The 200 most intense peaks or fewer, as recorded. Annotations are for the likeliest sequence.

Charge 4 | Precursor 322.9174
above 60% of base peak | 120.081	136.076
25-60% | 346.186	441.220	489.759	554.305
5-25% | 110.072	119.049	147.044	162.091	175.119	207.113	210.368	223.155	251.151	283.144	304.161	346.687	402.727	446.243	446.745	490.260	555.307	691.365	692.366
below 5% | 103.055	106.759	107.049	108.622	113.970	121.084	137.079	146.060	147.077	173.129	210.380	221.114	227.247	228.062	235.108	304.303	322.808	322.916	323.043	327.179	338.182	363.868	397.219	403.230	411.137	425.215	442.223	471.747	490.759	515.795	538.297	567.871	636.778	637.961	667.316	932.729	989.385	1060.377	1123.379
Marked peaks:
mz,ion
175.119,y1 +R
304.161,y2 +E
441.220,y3 +H
221.114,y3++
554.305,y4 +I
691.365,y5 +H
346.186,y5++
402.727,y6++ +L
446.243,y7++ +S
489.759,y8++ +S
283.144,a2
322.916,prec++++
207.113,FS-CO internal
223.155,LH-CO internal
235.108,FS internal
251.151,LH internal
338.182,SLH internal
425.215,SSLH internal
110.072,Imm-H
120.081,Imm-F
136.076,Imm-Y
121.084,Imm-F M+1
137.079,Imm-Y M+1
346.687,y5++ M+1
403.230,y6++ M+1
442.223,y3 M+1
446.745,y7++ M+1
490.260,y8++ M+1
490.759,y8++ M+2
555.307,y4 M+1
692.366,y5 M+1
Match: YFSSLHIHER
P(correct): 0.99
Monoisotopic mass: 1287.6360 Da | Precursor error: +3.5 ppm | Explained intensity: 82% | Order not shown by the fragments: Y1-F2

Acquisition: Sample species: Homo sapiens. Recorded for this sample: strain: U2OS; material: cells; method: Q Exactive HF; fraction: F4. Peptides were generated by digestion with trypsin. Peptide fragmentation: HCD.